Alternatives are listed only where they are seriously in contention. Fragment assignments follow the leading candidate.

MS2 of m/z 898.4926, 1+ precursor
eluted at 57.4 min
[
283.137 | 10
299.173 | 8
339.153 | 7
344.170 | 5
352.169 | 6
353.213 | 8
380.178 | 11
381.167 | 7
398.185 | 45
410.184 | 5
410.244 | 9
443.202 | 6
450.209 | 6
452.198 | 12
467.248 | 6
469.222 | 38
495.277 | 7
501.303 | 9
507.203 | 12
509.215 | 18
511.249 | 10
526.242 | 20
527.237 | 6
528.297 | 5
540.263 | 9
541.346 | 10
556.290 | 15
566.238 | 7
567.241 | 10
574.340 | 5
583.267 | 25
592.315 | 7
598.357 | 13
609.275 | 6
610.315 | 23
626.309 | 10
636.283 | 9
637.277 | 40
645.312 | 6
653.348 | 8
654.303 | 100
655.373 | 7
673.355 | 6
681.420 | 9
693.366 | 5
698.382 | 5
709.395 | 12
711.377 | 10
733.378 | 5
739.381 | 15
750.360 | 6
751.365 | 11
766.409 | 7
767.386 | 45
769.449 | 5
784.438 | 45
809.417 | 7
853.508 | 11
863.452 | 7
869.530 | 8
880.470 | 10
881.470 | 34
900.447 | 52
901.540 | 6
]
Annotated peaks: 501.30 -> y6; 784.44 -> y8 +PW; 398.19 -> b3 +NPW; 469.22 -> b4 +A; 526.24 -> b5 +G; 583.27 -> b6 +G; 654.30 -> b7 +A; 767.39 -> b8 +L; 452.20 -> b4-NH3; 509.22 -> b5-NH3; 566.24 -> b6-NH3; 637.28 -> b7-NH3; 750.36 -> b8-NH3; 626.31 -> a7; 880.47 -> precursor-H2O; 299.17 -> int. GGAL; 540.26 -> int. PWAGGA; 527.24 -> b5+i
Plausible peptides:
* NPWAGGALI, probability 0.99
PTMs: none
Calculated mass: 897.4709 Da
Precursor mass error: +16.1 ppm
Source protein: Complement C1s subcomponent (C1S, P09871)
Species: Homo sapiens
Measured neutral mass: 897.485 Da
Order not fixed by the main ion series: P2-W3

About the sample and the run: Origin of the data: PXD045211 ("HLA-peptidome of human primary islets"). Taxon: Homo sapiens. The peptides under study were measured in the absence of a protease digestion step. Note that the instrument was timsTOF SCP.